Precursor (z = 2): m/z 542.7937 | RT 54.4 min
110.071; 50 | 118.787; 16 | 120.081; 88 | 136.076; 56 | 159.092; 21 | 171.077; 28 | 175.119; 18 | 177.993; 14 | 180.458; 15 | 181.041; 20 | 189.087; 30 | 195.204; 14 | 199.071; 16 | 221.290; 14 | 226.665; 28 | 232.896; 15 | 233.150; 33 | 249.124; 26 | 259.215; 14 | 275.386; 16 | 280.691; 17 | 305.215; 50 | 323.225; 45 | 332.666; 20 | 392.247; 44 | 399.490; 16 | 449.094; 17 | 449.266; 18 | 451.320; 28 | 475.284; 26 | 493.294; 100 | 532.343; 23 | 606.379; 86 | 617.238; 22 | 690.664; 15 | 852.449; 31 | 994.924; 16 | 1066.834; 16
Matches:
#1 [TMTpro]-STLMDTL, very likely
PTMs: a TMTpro tag on the N-terminus | Precursor error: -7.2 ppm | Share of listed intensity explained: 33% | Bond coverage: 4 of 6 | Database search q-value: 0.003 | Neutral mass: 1083.573 Da | Cleavage: one end was not made by the enzyme | Order not shown by the fragments: M4-D5, T6-L7
Peak assignments: y2 (233.150), intact tag (305.215), b1 (392.247), b2-H2O (475.284), b2 (493.294), b3 (606.379), b5 (852.449)

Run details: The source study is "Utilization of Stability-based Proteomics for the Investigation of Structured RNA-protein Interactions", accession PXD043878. The sample analysed here came from Homo sapiens. Digested with trypsin. Fragmentation was carried out by HCD, with Orbitrap Exploris 480 as the instrument.